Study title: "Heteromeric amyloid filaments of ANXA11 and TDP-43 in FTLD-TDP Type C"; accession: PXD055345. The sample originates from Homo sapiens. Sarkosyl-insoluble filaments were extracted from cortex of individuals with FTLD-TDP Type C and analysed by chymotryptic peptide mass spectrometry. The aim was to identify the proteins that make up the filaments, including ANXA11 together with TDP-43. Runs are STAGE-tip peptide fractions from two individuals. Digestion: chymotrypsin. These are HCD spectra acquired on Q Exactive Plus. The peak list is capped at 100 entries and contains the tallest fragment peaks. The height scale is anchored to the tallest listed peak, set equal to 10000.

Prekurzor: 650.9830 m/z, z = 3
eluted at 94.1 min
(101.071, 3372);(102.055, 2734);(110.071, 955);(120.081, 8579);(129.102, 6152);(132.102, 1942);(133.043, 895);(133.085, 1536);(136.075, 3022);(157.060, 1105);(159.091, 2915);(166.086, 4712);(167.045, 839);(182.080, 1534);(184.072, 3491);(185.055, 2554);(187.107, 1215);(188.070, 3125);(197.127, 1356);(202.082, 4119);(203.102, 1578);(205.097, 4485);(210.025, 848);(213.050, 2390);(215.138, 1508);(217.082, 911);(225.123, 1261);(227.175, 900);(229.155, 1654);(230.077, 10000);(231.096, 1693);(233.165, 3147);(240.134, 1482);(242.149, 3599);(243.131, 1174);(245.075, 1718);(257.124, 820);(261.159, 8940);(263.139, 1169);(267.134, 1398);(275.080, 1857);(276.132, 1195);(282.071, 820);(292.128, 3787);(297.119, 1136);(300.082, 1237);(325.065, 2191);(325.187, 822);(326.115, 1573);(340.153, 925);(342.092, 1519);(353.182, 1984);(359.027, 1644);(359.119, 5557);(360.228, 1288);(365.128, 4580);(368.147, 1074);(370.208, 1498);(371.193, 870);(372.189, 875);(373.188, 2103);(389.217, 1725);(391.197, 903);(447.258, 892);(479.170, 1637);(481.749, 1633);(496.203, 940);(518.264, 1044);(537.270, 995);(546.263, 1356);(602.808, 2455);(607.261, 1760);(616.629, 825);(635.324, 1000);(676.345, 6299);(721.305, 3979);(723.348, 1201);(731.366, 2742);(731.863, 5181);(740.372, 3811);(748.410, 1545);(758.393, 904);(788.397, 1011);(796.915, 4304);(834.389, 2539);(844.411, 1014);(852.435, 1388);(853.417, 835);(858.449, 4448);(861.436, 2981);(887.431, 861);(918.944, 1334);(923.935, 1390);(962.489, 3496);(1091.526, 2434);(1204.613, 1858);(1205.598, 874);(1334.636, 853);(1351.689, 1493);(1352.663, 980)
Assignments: 101.071 is imm Q | 102.055 is imm E | 120.081 is imm F | 133.043 is imm C(cam) | 159.091 is imm W | 202.082 is a2+ | 205.097 is y1+ | 213.050 is b2-NH3+ | 215.138 is internal-EL-CO | 217.082 is internal-DE-CO | 225.123 is internal-EL-H2O | 230.077 is b2+ | 233.165 is internal-FL-CO | 242.149 is internal-LQ | 243.131 is internal-EL | 245.075 is internal-DE | 261.159 is internal-FL | 275.080 is internal-NC[+57.0215] | 276.132 is internal-QF | 342.092 is b3-NH3+ | 353.182 is internal-ELQ-H2O | 359.119 is b3+ | 365.128 is y2+ | 371.193 is internal-ELQ | 389.217 is internal-LQF | 479.170 is y3+ | 481.749 is y7++ | 537.270 is y8-H2O++ | 546.263 is y8++ | 602.808 is y9++ | 607.261 is y4+ | 676.345 is y10++ | 721.305 is y5+ | 731.366 is y11-H2O++ | 731.863 is y11-NH3++ | 740.372 is y11++ | 788.397 is y12-NH3++ | 796.915 is y12++ | 834.389 is y6+ | 852.435 is y13-H2O++ | 861.436 is y13++ | 918.944 is y14++ | 962.489 is y7+ | 1091.526 is y8+ | 1204.613 is y9+ | 1334.636 is y10-NH3+ | 1351.689 is y10+
Hits: {"NDELQFLEKINKNC[+57.0215]W": "almost certain, 99%"}
Modifications: carbamidomethylation on C14 | Formula: C86H131N23O27S | Monoisotopic mass: 1949.9305 Da | Precursor error: -1.7 ppm | Share of listed intensity explained: 61% | Bonds covered: 14 of 14 | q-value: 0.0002 | Protein: RNA-splicing ligase RtcB homolog (RTCB, Q9Y3I0) | Organism: Homo sapiens | Observed mass: 1949.927 Da